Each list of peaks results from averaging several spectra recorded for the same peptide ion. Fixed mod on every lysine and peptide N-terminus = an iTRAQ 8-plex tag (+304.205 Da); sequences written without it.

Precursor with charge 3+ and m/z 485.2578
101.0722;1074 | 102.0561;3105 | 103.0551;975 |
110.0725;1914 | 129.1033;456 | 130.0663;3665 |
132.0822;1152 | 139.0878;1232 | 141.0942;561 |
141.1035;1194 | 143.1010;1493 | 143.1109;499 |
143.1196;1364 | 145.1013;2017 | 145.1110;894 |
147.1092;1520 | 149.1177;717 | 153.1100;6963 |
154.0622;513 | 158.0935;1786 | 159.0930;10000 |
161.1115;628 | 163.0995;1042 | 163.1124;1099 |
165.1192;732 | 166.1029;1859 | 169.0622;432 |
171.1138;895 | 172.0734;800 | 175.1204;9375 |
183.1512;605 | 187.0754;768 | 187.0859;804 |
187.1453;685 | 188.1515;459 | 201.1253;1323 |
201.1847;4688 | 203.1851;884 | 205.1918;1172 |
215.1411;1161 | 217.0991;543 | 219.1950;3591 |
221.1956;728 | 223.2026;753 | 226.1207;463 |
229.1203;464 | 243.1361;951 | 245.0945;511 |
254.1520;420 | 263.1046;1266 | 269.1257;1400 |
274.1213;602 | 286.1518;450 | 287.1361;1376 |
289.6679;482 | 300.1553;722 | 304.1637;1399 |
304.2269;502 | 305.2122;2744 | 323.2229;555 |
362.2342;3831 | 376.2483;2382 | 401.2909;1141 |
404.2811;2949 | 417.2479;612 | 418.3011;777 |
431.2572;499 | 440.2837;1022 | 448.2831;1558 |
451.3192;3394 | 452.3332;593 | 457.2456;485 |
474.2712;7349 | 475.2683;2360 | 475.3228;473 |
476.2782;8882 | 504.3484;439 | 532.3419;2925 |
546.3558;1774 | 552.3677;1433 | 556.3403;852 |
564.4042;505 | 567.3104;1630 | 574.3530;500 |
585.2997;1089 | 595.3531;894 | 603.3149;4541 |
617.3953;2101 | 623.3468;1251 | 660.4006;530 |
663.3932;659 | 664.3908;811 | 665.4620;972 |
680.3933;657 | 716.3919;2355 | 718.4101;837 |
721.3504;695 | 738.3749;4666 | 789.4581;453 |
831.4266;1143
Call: GNFDLEGLER, near certain, 99%
Modified residues: only the fixed ones | Chemical formula: C56[13C]7H100N17[15N]O21 | Monoisotopic mass: 1452.7516 Da | Explained intensity: 38% | Taxon: Escherichia coli | Stretches of unproven order: none
Marked peaks:
immonium E	102.0561
y1-NH3	158.0935
y1	175.1204
y4-NH3^2+	229.1203
y2-H2O	286.1518
y2-NH3	287.1361
int(LEG)	300.1553
y2	304.1637
whole tag	305.2122
b1	362.2342
y3	417.2479
a2	448.2831
y4-NH3	457.2456
y4	474.2712
y4 13C	475.2683
b2	476.2782
y5-H2O	585.2997
a3	595.3531
y5	603.3149
b3	623.3468
y6	716.3919
b4-NH3	721.3504
b4	738.3749
y7	831.4266

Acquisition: Sampled organism(s): Escherichia coli. MS/MS fragmentation: HCD.